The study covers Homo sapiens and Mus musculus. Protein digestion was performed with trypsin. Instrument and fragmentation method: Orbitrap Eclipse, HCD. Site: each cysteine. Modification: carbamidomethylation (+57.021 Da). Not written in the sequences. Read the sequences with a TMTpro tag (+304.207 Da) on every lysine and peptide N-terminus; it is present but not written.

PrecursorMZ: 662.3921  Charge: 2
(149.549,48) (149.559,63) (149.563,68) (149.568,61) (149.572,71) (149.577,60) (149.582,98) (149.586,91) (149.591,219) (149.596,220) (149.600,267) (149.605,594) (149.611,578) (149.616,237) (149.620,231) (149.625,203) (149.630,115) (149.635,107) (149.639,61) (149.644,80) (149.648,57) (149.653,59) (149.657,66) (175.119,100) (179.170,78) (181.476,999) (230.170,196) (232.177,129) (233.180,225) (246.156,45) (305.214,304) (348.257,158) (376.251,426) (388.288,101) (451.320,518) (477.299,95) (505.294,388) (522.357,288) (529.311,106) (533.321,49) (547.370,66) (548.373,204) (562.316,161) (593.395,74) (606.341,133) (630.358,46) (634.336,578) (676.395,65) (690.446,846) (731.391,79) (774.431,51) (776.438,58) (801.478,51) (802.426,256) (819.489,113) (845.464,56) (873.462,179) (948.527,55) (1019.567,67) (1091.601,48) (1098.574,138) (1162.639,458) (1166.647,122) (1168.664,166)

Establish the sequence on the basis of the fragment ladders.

The neutral mass is 1322.770 Da for the 2+ precursor at m/z 662.3921.

y series, read from the C-terminus, starting from water plus a proton (19.018):
y1 451.320: +432.302 = K(+304.21)
y2 522.357: +71.037 = A
y3 593.395: +71.038 = A
y4 690.446: +97.051 = P
y5 819.489: +129.043 = E
y6 948.527: +129.038 = E
From the last y ion to the whole peptide (MH+): 375.25 = A with the terminal +304.21

The b-ion series, read from the N-terminus, with a start of 1.007 (one proton):
b1 376.251: +375.244 = A with the terminal +304.21
b2 505.294: +129.043 = E
b3 634.336: +129.042 = E
b4 731.391: +97.055 = P
b5 802.426: +71.035 = A
b6 873.462: +71.036 = A
How far from the last b ion to MH+ minus water? 432.30 = K(+304.21)

Answer: the peptide is AEEPAAK, with calculated mass 1322.769 Da.

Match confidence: 99%
What each peak is: 451.320 y1 | 522.357 y2 | 593.395 y3 | 690.446 y4 | 819.489 y5 | 948.527 y6 | 376.251 b1 | 505.294 b2 | 634.336 b3 | 731.391 b4 | 802.426 b5 | 873.462 b6 | 801.478 y5-H2O | 348.257 a1 | 477.299 a2 | 606.341 a3 | 774.431 a5 | 845.464 a6 | 305.214 tag ion